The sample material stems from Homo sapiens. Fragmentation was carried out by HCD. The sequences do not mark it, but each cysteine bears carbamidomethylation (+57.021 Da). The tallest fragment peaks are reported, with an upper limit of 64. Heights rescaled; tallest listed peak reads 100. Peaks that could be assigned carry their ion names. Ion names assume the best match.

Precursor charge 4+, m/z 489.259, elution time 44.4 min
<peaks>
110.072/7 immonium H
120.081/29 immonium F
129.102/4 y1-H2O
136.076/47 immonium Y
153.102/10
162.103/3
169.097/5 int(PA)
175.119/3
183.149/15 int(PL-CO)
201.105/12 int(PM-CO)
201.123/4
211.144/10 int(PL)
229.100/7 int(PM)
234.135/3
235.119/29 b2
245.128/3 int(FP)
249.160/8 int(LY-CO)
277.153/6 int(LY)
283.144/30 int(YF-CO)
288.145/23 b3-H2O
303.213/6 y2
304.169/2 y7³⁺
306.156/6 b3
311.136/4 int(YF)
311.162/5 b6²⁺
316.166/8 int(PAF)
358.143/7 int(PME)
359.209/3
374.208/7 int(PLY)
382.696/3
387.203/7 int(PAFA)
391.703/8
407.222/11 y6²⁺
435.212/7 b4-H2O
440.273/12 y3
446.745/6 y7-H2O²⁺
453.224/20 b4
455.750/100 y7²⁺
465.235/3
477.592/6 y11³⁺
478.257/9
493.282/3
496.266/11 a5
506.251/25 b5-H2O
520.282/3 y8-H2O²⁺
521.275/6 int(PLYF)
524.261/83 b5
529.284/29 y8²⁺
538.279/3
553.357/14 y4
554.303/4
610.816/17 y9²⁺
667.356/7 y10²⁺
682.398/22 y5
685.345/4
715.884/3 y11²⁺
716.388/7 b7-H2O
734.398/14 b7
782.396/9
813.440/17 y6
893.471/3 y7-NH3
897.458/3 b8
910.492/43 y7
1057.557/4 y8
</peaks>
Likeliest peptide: HPAFAPLYFPMELHRK 99%
PTMs: none
Calculated monoisotopic mass: 1953.0083 Da
Matched intensity: 92%
Source protein: Heme oxygenase 2 (HMOX2, P30519)
Taxon: Homo sapiens
Order not shown by the fragments: H1-P2, R15-K16